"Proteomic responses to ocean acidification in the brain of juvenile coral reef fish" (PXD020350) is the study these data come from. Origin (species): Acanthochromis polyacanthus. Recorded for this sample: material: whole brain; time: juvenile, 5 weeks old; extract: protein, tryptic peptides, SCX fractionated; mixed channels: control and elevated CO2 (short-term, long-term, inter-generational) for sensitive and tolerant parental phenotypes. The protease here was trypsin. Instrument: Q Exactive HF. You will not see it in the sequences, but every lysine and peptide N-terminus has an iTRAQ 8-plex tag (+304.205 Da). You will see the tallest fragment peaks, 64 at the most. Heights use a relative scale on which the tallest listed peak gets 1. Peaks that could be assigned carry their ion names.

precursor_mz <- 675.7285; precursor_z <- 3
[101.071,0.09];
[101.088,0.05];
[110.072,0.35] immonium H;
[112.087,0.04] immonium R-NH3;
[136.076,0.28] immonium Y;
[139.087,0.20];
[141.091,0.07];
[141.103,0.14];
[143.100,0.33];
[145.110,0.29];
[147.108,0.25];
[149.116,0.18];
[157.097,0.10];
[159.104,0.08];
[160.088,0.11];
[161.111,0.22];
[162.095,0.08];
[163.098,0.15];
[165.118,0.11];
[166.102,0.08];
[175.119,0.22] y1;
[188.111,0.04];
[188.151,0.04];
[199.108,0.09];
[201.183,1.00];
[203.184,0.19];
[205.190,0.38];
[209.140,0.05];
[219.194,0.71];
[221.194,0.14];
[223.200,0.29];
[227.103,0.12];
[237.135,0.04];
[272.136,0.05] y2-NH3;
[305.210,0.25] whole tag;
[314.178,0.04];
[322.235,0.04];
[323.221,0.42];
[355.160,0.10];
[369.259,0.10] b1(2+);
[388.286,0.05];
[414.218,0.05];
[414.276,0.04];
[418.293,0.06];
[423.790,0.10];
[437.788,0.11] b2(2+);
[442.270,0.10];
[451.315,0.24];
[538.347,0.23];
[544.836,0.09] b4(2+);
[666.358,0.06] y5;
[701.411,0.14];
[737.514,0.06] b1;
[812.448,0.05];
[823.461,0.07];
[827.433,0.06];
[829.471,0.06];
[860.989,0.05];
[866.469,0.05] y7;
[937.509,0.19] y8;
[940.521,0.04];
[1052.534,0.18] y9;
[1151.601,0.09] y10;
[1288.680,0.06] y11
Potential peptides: {"KHVDASLTYINR": 0.99}
Mods: only the fixed ones
Molecular formula: C76[13C]14H149N25[15N]2O25
Matched intensity: 22%
Bonds covered: 7 of 11
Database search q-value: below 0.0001
Residues the ladder does not order: S6-L7, T8-N11